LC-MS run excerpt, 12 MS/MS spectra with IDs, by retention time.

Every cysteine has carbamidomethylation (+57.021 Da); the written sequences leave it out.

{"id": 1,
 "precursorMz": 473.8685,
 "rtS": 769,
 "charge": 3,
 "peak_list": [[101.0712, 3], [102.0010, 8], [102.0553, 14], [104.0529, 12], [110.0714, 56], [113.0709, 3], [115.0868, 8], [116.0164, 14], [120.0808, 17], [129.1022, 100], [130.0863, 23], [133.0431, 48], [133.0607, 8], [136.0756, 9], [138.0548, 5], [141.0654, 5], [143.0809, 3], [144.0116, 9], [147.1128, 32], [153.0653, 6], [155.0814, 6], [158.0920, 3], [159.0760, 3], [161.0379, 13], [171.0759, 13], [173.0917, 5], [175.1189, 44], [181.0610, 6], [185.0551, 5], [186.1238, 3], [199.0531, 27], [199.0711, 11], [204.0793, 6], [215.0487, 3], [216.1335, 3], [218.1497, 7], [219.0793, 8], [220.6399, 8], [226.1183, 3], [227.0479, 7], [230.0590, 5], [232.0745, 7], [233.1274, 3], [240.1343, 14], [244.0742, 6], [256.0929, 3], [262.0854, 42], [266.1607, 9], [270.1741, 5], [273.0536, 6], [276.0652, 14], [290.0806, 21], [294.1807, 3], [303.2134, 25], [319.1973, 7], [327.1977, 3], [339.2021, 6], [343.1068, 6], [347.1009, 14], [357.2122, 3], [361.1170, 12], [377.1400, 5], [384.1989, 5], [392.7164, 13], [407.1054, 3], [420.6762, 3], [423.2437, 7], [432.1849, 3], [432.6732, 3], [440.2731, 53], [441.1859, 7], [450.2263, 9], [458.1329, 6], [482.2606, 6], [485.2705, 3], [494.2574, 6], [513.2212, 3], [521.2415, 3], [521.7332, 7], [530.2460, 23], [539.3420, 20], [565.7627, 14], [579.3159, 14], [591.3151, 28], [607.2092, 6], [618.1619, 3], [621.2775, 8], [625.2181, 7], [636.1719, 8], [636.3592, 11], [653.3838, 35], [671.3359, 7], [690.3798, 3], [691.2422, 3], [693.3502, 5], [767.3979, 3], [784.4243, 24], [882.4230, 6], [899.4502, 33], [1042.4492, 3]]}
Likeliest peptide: CEACDMNVHKR
ID confidence: secure
Alternative assignments: none close
Fragment assignments: imm. H (110.0714), y3 (440.2731), a1 (133.0431), y1 (175.1189), a2 (262.0854), y5 (653.3838), y7 (899.4502), y2 (303.2134), y6 (784.4243), y8^2 (530.2460), b2 (290.0806), y4 (539.3420), imm. E (102.0553), int. ACD (347.1009), y9^2 (565.7627), int. CD (276.0652), y6^2 (392.7164), b3 (361.1170), imm. M (104.0529), y5-NH3 (636.3592), y7^2 (450.2263), int. HK (266.1607), y3^2 (220.6399), b5 (636.1719), y10-H2O^2 (621.2775), y8-NH3^2 (521.7332), int. AC (232.0745), y3-NH3 (423.2437), int. AC-CO (204.0793), y7-NH3 (882.4230), b3-H2O (343.1068), y4^2 (270.1741), y6-NH3^2 (384.1989), y8-H2O^2 (521.2415), y5^2 (327.1977), y1-NH3 (158.0920), y6-NH3 (767.3979), int. CDM (407.1054), b5-H2O (618.1619), y8-NH3 (1042.4492)

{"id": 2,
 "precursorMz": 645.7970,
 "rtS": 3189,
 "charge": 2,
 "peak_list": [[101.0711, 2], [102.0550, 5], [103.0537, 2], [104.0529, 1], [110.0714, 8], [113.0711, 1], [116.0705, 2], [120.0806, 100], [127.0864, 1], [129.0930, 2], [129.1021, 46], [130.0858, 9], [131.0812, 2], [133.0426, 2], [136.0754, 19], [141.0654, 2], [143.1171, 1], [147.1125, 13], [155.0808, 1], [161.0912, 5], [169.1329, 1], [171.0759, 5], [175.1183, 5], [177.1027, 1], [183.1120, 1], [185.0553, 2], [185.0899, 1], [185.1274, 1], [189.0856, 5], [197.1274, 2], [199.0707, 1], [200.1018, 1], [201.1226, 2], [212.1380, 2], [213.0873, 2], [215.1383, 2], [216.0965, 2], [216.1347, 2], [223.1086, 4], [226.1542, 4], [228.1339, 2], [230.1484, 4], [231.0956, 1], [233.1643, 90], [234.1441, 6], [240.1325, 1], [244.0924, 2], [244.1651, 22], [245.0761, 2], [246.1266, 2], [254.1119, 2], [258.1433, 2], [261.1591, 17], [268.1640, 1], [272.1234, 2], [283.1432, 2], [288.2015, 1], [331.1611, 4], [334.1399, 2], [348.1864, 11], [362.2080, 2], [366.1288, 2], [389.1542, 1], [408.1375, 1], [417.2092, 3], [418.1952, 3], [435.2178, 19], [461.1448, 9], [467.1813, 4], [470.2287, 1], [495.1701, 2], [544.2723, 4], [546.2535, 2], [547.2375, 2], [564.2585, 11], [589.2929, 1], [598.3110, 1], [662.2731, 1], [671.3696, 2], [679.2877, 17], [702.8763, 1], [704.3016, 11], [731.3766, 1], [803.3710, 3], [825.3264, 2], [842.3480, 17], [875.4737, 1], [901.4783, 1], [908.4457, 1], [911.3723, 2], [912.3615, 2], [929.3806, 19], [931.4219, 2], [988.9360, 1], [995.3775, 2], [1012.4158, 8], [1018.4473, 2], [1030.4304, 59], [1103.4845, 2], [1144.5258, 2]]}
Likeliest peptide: FITSYDESNSK
ID confidence: secure
Alternative assignments: none close
Fragment assignments: imm. F (120.0806), a2 (233.1643), y9 (1030.4304), y1-H2O (129.1021), imm. Y (136.0754), y8 (929.3806), y4 (435.2178), y6 (679.2877), b2 (261.1591), y7 (842.3480), y1 (147.1125), y3 (348.1864), y5 (564.2585), y1-NH3 (130.0858), y9-H2O (1012.4158), y2 (234.1441), int. TS-CO (161.0912), int. TS-H2O (171.0759), imm. E (102.0550), int. TS (189.0856), y3-NH3 (331.1611), y4-NH3 (418.1952), y4-H2O (417.2092), y5-H2O (546.2535), y5-NH3 (547.2375), int. DE (245.0761), y7-NH3 (825.3264), int. IT (215.1383), b3 (362.2080), y8-NH3 (912.3615), int. SYD (366.1288), int. SYDE (495.1701), y8-H2O (911.3723), int. IT-H2O (197.1274), y2-H2O (216.1347), int. YDE (408.1375)
Looks chimeric with: TKPSSLGFTSGAVCGQDPK (3+, m/z 646.32): b2 (230.1484), y2 (244.1651), y5 (544.2723), b7 (671.3696), y6 (704.3016), y7 (803.3710), y9 (931.4219)

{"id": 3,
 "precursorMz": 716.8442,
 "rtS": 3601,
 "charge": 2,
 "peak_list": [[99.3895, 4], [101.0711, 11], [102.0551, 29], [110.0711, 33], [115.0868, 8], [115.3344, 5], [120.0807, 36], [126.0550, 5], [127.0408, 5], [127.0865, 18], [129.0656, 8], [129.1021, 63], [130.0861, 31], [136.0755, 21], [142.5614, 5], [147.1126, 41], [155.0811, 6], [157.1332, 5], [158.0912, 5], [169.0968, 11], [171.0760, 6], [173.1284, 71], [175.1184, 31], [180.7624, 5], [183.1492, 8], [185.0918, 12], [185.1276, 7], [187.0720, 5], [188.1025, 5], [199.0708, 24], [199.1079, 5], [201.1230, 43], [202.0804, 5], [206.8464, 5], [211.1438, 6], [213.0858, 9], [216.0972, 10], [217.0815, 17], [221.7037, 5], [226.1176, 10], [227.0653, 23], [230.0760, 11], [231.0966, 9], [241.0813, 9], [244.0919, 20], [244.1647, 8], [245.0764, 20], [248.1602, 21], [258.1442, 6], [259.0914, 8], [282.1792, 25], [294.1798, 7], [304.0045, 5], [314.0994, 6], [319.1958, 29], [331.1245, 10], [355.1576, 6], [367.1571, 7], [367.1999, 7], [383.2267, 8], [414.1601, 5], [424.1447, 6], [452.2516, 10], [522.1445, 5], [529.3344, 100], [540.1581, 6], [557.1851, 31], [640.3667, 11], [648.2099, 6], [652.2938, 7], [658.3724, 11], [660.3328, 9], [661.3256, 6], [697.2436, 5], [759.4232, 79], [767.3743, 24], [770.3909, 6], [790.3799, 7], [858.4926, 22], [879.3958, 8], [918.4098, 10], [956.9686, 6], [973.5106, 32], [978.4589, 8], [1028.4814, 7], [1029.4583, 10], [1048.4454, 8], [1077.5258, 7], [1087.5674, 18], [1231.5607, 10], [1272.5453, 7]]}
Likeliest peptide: EDTNDVTEPLATK
ID confidence: secure
Alternative assignments: none close
Fragment assignments: y5 (529.3344), y7 (759.4232), y1-H2O (129.1021), y1 (147.1126), y9 (973.5106), y1-NH3 (130.0861), b5-H2O (557.1851), y3 (319.1958), a1 (102.0551), int. PLA (282.1792), b2-H2O (227.0653), y8 (858.4926), y2 (248.1602), b2 (245.0764), y10 (1087.5674), a2 (217.0815), y6 (658.3724), y6-H2O (640.3667), int. DTN (331.1245), int. PLAT (383.2267)

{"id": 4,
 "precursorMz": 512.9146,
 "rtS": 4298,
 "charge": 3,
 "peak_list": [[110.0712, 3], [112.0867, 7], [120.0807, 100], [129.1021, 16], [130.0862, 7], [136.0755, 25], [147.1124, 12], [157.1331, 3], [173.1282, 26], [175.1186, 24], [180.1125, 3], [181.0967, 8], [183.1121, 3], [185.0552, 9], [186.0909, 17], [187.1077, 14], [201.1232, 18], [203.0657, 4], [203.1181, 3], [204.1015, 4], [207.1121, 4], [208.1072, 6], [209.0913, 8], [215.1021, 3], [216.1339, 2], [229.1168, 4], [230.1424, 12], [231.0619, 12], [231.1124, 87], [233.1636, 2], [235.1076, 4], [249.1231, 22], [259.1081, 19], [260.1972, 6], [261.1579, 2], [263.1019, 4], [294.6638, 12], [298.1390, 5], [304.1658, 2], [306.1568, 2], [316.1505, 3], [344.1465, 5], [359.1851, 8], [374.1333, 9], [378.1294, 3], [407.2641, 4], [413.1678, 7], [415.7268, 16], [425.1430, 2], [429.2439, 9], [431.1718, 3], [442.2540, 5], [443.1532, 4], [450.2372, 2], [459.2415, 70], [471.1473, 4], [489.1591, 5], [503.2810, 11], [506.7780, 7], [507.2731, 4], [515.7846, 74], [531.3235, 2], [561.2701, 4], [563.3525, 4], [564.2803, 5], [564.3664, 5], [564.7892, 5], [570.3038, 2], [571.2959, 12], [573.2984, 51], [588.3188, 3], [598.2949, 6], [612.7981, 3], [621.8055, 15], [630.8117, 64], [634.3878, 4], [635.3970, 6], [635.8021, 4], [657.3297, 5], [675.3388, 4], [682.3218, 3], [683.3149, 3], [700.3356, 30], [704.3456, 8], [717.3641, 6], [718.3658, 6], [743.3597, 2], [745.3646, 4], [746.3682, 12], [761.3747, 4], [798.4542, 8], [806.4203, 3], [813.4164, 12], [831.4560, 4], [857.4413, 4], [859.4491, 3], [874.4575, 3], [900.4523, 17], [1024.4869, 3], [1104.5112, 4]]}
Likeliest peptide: EFDDLSIEEQRR
ID confidence: secure
Alternative assignments: none close
Fragment assignments: imm. F (120.0807), y8^2 (515.7846), y7^2 (459.2415), y10^2 (630.8117), y9^2 (573.2984), y5-NH3 (700.3356), int. LS-CO (173.1282), y1 (175.1186), a2 (249.1231), b2-H2O (259.1081), int. LS (201.1232), y7-NH3 (900.4523), y6^2 (415.7268), y10-H2O^2 (621.8055), y4^2 (294.6638), y3^2 (230.1424), int. DD (231.0619), y4-NH3 (571.2959), y6-NH3 (813.4164), b3-H2O (374.1333), y5^2 (359.1851), y11^2 (704.3456), y8-H2O^2 (506.7780), imm. R-NH3 (112.0867), y5 (717.3641), int. DDL (344.1465), y9-NH3^2 (564.7892), b4-H2O (489.1591), y3-NH3 (442.2540), int. DLS-H2O (298.1390), int. DL (229.1168), y8-NH3^2 (507.2731), int. FD-CO (235.1076), int. DD-CO (203.0657), int. FD (263.1019), y4 (588.3188), int. LS-H2O (183.1121), int. FDD (378.1294), int. DLS (316.1505), y4-H2O (570.3038), y7-H2O^2 (450.2372)

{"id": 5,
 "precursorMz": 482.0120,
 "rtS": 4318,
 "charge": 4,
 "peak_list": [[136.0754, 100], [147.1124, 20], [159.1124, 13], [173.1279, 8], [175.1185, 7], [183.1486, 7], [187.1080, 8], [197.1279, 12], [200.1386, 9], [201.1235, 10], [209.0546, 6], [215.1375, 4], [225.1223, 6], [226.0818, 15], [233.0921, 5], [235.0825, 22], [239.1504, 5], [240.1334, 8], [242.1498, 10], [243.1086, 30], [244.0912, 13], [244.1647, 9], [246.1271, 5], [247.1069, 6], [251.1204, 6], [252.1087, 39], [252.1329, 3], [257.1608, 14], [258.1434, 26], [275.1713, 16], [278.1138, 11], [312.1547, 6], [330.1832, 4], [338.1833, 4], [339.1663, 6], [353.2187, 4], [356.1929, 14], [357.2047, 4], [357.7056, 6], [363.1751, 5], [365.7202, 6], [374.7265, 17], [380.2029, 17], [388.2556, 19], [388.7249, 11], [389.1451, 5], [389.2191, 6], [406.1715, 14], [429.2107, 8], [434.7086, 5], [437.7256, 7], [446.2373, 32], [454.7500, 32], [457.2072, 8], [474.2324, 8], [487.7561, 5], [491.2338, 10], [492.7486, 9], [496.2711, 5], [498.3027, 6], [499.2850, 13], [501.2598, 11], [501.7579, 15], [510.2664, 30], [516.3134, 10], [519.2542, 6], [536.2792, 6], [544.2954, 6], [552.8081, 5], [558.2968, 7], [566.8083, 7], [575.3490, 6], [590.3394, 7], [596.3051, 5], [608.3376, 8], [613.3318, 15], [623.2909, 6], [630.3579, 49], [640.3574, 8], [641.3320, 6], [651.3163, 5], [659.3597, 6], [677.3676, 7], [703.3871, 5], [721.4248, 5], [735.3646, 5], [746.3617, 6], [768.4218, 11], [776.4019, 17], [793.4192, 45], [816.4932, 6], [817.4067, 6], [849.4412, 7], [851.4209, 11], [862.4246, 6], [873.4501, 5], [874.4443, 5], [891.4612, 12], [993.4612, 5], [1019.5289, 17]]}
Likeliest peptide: NHKPLSVDQIYNQLQK
ID confidence: secure
Alternative assignments: none close
Fragment assignments: imm. Y (136.0754), y5 (630.3579), y6 (793.4192), b2 (252.1087), b8^2 (446.2373), int. NQ (243.1086), b9^2 (510.2664), y2-NH3 (258.1434), b2-NH3 (235.0825), y1 (147.1124), y3 (388.2556), b9 (1019.5289), b3 (380.2029), y2 (275.1713), y5-NH3 (613.3318), b9-NH3^2 (501.7579), int. NQL (356.1929), y2-H2O (257.1608), int. YNQ (406.1715), int. SV-CO (159.1124), y4-NH3 (499.2850), int. DQ (244.0912), b8 (891.4612), b7^2 (388.7249), b9-H2O^2 (501.2598), int. YN (278.1138), int. QI (242.1498), int. LS (201.1235), y4 (516.3134), int. SV (187.1080), int. LS-CO (173.1279), b6 (677.3676), b5 (590.3394), b10^2 (566.8083), b8-NH3^2 (437.7256), b10-NH3^2 (558.2968), y4-H2O (498.3027), int. QIYN (519.2542), b6-H2O (659.3597), b3-NH3 (363.1751), b8-NH3 (874.4443), b8-H2O (873.4501), b6-H2O^2 (330.1832)

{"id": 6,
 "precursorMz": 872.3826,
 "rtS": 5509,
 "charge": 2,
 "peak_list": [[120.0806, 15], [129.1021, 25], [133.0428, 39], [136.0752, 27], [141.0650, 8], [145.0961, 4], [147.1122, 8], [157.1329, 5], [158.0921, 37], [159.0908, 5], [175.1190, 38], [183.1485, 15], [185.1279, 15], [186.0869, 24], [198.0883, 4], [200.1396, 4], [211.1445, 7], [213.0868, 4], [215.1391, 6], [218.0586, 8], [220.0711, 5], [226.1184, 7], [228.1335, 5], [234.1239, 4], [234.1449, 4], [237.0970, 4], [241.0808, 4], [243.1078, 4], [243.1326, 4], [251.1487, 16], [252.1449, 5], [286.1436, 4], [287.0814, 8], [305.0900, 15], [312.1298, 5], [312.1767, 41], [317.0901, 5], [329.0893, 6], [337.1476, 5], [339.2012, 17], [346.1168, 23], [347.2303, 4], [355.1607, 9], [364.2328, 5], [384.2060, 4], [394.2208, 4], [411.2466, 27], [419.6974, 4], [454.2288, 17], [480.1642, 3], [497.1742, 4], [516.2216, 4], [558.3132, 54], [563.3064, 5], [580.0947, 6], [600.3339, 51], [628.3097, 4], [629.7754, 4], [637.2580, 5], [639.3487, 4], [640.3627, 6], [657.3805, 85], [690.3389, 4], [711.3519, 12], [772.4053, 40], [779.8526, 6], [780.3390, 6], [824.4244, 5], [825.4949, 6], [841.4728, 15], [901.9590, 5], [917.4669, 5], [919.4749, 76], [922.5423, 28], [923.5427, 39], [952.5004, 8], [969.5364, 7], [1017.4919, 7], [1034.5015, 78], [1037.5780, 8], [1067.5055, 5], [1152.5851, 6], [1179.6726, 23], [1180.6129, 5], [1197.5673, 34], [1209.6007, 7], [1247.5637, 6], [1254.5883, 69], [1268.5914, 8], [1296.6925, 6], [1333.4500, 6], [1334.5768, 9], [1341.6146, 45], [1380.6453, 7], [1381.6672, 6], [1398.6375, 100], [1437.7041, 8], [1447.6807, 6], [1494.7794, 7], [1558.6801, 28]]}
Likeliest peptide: NACGSGYDFDVFVHR
ID confidence: secure
Alternative assignments: none close
Fragment assignments: y12 (1398.6375), y5 (657.3805), y8 (1034.5015), y7 (919.4749), y10 (1254.5883), y4 (558.3132), y11 (1341.6146), y2 (312.1767), y6 (772.4053), imm. C(cam) (133.0428), y1 (175.1190), a2 (158.0921), y9 (1197.5673), y13 (1558.6801), imm. Y (136.0752), y3 (411.2466), b2 (186.0869), b3 (346.1168), int. CGS (305.0900), imm. F (120.0806), int. CG (218.0586), int. CGS-H2O (287.0814), b3-NH3 (329.0893), y3-NH3 (394.2208)

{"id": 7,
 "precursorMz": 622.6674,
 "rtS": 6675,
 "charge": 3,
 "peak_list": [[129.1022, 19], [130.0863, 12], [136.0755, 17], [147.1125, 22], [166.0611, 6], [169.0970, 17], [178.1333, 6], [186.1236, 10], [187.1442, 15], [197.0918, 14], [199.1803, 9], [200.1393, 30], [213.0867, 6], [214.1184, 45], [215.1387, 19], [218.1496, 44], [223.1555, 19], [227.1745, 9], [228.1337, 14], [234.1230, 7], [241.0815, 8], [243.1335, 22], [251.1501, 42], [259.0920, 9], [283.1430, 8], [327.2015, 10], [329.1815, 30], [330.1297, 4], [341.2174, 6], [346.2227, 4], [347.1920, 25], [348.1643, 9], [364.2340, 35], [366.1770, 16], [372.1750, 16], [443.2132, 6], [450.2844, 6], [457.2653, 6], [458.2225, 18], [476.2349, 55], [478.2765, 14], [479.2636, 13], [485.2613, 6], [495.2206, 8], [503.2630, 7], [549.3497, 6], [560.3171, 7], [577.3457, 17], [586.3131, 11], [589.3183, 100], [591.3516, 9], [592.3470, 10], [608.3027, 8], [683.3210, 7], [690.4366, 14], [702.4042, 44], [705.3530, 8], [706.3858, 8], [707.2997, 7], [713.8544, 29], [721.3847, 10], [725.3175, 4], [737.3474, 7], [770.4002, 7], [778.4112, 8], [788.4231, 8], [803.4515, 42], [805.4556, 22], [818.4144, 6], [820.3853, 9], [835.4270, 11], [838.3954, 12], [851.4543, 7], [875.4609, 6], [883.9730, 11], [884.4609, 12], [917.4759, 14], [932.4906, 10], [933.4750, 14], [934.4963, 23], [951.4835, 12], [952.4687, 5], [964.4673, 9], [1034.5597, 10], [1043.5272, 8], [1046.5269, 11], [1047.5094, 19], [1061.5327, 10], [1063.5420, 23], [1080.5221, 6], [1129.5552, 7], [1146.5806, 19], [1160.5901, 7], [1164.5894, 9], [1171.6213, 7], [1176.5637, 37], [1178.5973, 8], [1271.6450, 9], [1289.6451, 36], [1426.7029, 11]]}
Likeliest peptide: VNILHLDEETLLEEAK
ID confidence: secure
Alternative assignments: none close
Fragment assignments: y5 (589.3183), y4 (476.2349), b2 (214.1184), y6 (702.4042), y2 (218.1496), int. LH (251.1501), y7 (803.4515), y10 (1176.5637), y11 (1289.6451), int. ILH (364.2340), y3-H2O (329.1815), y2-H2O (200.1393), y12^2 (713.8544), y3 (347.1920), b9 (1063.5420), b8 (934.4963), b7 (805.4556), y1 (147.1125), int. LE (243.1335), int. TL (215.1387), int. LH-CO (223.1555), y1-H2O (129.1022), b10-H2O (1146.5806), y4-H2O (458.2225), b5 (577.3457), int. LEE (372.1750), int. HLD (366.1770), int. TL-CO (187.1442), int. NILH (478.2765), b8-NH3 (917.4759), b2-NH3 (197.0918), int. NI (228.1337), int. LHLD (479.2636), y1-NH3 (130.0863), y12 (1426.7029), y8 (932.4906), b3 (327.2015), y9 (1061.5327), a2 (186.1236), int. EE (259.0920), b10 (1164.5894), y11-H2O (1271.6450), int. IL-CO (199.1803), int. IL (227.1745), int. HLDE (495.2206), b7-NH3 (788.4231), y9-H2O (1043.5272), int. EE-H2O (241.0815), b5-NH3 (560.3171), y13^2 (770.4002), int. NIL (341.2174), int. LEEA (443.2132), a5 (549.3497), int. LLEE (485.2613), int. ETLL (457.2653), int. EEA (330.1297)

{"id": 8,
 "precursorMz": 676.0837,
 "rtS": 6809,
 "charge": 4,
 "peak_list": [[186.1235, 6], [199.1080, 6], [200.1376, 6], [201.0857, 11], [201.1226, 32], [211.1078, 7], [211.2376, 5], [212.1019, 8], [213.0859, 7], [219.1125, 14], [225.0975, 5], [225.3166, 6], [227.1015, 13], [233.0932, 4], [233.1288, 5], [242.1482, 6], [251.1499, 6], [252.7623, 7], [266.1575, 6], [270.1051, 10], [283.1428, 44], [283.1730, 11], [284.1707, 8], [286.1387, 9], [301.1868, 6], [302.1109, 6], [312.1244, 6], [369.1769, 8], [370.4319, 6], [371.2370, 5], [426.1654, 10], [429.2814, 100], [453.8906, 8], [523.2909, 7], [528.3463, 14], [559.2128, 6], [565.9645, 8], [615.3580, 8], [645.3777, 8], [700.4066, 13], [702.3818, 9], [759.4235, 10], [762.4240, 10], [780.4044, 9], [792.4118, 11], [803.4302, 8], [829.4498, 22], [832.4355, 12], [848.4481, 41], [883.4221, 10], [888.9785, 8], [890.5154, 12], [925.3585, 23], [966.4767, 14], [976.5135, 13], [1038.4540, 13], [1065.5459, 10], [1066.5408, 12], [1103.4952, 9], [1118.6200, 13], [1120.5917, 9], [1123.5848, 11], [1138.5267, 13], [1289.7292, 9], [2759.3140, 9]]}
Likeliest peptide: FYDPESGEIM[+15.9949]IDGIDIKDLHLHK
ID confidence: probable
Alternative assignments: none close
Fragment assignments: a2 (283.1428), b8 (925.3585), y9 (1118.6200), b9 (1038.4540), y7 (890.5154), y14^2 (832.4355), y6 (762.4240), b3 (426.1654), y12^2 (702.3818), int. IDG (286.1387), y15^2 (888.9785), y2 (284.1707), y2-H2O (266.1575)

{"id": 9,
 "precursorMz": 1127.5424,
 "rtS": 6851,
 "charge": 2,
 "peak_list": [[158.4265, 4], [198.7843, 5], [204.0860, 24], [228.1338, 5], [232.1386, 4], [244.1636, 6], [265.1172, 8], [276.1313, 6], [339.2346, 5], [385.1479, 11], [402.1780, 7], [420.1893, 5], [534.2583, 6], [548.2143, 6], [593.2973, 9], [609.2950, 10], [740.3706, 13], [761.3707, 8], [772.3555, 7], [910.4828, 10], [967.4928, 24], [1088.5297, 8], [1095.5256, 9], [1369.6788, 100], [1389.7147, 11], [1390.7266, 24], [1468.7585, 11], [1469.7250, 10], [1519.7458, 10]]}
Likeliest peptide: FQGSSTQSTSYIGAVFNFNAK
ID confidence: probable
Alternative assignments: none close
Fragment assignments: y9 (967.4928), y6 (740.3706), y8 (910.4828), y5 (593.2973), b4-H2O (402.1780), b2 (276.1313), b4 (420.1893), int. GAV (228.1338)

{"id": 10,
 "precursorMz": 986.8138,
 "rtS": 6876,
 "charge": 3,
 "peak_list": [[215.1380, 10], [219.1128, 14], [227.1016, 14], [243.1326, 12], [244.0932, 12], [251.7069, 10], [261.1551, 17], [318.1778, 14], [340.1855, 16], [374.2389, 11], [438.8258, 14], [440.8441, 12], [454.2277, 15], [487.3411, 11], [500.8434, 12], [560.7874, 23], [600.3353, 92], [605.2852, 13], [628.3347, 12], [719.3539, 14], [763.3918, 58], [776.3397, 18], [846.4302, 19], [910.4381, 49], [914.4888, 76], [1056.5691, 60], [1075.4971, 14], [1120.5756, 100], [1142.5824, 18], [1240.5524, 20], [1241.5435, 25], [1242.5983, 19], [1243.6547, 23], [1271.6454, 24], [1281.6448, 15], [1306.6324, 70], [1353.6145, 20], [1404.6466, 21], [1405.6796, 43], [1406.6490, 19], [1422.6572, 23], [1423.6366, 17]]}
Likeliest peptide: FAEGLEPQHCALSLVGEPIM[+15.9949]YPEINK
ID confidence: probable
Alternative assignments: none close
Fragment assignments: y9 (1120.5756), y5 (600.3353), y11 (1306.6324), y9-CH4SO (1056.5691), y6 (763.3918), y7 (910.4381), y12 (1405.6796), b13-H2O (1422.6572), y9^2 (560.7874), b11 (1240.5524), b12 (1353.6145), b25^2 (1406.6490), b16-H2O^2 (846.4302), y2 (261.1551), b13-NH3 (1423.6366), int. LEP (340.1855), int. PEIN (454.2277), b2 (219.1128), int. EP (227.1016), int. LE (243.1326), y3 (374.2389), int. LE-CO (215.1380)

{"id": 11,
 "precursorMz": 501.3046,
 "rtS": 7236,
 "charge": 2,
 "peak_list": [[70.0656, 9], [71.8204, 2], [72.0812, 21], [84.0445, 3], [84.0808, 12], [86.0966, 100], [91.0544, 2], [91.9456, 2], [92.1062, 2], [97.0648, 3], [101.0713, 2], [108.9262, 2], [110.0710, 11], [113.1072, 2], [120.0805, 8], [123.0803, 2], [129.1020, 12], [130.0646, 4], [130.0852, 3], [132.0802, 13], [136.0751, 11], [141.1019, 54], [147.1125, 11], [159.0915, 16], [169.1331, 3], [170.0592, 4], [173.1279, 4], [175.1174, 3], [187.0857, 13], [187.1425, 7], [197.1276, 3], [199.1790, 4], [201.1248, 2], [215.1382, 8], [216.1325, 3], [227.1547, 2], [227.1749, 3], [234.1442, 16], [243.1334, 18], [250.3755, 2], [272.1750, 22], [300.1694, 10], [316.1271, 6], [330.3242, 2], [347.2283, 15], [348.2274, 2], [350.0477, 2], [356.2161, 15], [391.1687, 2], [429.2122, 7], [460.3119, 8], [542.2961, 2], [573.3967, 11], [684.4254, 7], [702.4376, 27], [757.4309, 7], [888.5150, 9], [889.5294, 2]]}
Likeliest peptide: LWELLLSK
ID confidence: secure
Alternative assignments: none close
Fragment assignments: imm. L/I (86.0966), y6 (702.4376), a2 (272.1750), int. EL (243.1334), imm. W (159.0915), y2 (234.1442), y3 (347.2283), int. ELL (356.2161), imm. K-NH3 (84.0808), y1-H2O (129.1020), y1 (147.1125), y5 (573.3967), b2 (300.1694), y7 (888.5150), y4 (460.3119), int. EL-CO (215.1382), y6-H2O (684.4254), b3 (429.2122), int. WE (316.1271), int. LL-CO (199.1790), int. LS-CO (173.1279), int. LL (227.1749), y1-NH3 (130.0852), imm. E-H2O (84.0445), y2-H2O (216.1325), b4 (542.2961), int. LS (201.1248)

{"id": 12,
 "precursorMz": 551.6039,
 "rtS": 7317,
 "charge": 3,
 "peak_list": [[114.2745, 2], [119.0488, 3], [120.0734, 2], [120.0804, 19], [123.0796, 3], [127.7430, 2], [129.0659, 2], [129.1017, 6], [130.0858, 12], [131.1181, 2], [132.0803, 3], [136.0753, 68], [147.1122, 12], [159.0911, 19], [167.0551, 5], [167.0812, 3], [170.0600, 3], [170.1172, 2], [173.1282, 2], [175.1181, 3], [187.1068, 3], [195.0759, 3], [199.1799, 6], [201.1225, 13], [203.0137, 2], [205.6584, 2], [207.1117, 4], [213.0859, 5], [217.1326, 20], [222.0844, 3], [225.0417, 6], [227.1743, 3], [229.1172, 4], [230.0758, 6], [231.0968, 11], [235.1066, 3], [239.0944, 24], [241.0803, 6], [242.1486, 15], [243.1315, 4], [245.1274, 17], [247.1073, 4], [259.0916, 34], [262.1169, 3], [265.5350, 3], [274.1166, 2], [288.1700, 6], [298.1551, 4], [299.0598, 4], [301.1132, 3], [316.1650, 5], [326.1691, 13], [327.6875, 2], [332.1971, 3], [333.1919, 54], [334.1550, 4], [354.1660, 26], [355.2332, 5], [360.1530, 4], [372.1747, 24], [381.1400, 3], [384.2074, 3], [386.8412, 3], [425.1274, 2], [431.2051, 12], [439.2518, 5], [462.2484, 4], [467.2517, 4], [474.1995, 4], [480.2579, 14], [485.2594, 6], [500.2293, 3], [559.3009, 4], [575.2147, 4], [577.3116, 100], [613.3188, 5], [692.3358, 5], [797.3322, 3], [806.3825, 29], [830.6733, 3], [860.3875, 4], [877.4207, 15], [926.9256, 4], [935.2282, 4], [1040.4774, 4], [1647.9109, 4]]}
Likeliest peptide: EELLQYANDPFWK
ID confidence: secure
Alternative assignments: none close
Fragment assignments: y4 (577.3116), imm. Y (136.0753), y2 (333.1919), b2 (259.0916), y6 (806.3825), b3-H2O (354.1660), b3 (372.1747), int. PF-CO (217.1326), imm. F (120.0804), imm. W (159.0911), int. PF (245.1274), int. LQ (242.1486), y7 (877.4207), y3 (480.2579), int. PFW (431.2051), y1-NH3 (130.0858), y1 (147.1122), a2 (231.0968), int. LL-CO (199.1799), b4 (485.2594), y1-H2O (129.1017), b2-H2O (241.0803), int. ND (230.0758), y5 (692.3358), y2-NH3 (316.1650), int. LLQ (355.2332), int. DP (213.0859), b5 (613.3188), int. YA-CO (207.1117), b4-H2O (467.2517), int. FW (334.1550), y7-NH3 (860.3875), int. EL (243.1315), y8 (1040.4774), y3-H2O (462.2484), int. NDPF (474.1995), y4-H2O (559.3009), int. DPF (360.1530), int. AND (301.1132), int. YA (235.1066), int. LL (227.1743)

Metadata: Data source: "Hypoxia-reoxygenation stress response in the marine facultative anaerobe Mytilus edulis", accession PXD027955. Source species: Mytilus edulis. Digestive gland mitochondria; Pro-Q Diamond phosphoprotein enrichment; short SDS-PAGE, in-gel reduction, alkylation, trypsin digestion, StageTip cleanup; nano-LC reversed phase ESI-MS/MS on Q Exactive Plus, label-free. Sample conditions: material: digestive gland mitochondria; extract: phosphoprotein enrichment; treatment: hypoxia-reoxygenation (10 min anoxia, 15 min reoxygenation). The sample was digested using trypsin.